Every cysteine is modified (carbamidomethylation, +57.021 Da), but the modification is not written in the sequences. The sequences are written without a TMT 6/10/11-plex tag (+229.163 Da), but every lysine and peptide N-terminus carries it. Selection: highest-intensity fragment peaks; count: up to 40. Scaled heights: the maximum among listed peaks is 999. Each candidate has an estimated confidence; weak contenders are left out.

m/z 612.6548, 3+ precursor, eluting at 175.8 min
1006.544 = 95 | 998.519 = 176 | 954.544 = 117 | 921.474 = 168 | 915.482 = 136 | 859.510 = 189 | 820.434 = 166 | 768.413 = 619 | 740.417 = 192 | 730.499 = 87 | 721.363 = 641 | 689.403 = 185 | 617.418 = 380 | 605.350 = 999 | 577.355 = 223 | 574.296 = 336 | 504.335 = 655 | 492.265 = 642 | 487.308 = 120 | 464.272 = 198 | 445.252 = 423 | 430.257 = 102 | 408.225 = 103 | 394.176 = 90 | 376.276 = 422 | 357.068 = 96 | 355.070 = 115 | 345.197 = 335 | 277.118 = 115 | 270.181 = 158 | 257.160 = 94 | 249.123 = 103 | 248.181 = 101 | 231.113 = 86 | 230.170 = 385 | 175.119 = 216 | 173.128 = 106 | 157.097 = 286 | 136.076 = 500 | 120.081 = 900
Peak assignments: 175.119 (y1 +R), 445.252 (y4 +GNV), 574.296 (y5 +E), 721.363 (y6 +F), 820.434 (y7 +V), 921.474 (y8 +T), 345.197 (b1 +D), 492.265 (b2 +F), 605.350 (b3 +I), 768.413 (b4 +Y), 915.482 (b5 +F), 257.160 (y2-NH3), 998.519 (b6-H2O), 464.272 (a2), 577.355 (a3), 740.417 (a4), 231.113 (internal FT-H2O), 249.123 (internal FT), 277.118 (internal FE), 120.081 (imm F), 136.076 (imm Y), 230.170 (whole tag)
Peptide: DFIYFTVFEGNVR, confident
Mods: only the fixed ones
Formula: C85[13C]4H127N18[15N]O23
Monoisotopic mass: 1834.9457 Da
Backbone bonds with an ion: 10 of 12
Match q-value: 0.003
Protein: Protein sel-1 homolog 3 (SEL1L3, Q68CR1)
Position in protein: 82-94
Order taken from the database: G10-V12

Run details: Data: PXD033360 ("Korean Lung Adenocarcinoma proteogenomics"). Material from Homo sapiens was analysed. The sample: material: lung tissue; clinical group: never-smoker lung adenocarcinoma without EGFR or ALK alteration; extract: tryptic peptides, high-pH reversed-phase fraction, global proteome; fraction: 15. The peptides come from proteins digested with trypsin. Which instrument and fragmentation? Q Exactive and HCD.